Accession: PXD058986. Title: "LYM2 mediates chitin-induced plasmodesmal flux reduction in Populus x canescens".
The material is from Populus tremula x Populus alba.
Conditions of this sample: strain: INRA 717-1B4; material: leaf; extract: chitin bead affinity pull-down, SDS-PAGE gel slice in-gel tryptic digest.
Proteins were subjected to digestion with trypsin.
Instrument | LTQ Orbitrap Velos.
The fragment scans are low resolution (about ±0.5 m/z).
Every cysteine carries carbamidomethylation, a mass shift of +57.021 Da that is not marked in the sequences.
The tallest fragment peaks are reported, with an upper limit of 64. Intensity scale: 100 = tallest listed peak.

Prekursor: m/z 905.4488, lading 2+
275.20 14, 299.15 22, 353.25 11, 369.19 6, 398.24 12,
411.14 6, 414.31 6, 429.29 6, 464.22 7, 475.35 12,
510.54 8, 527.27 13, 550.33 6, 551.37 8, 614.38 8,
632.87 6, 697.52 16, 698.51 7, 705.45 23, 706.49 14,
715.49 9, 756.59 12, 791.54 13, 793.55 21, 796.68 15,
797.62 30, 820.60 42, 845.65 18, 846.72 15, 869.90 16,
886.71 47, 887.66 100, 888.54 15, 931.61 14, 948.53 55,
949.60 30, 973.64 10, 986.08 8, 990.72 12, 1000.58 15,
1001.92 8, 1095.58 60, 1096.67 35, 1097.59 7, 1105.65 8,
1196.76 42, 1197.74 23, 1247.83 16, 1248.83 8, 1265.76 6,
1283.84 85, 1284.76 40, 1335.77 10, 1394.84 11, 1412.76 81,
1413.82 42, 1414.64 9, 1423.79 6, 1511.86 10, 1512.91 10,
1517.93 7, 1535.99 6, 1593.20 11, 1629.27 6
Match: unidentified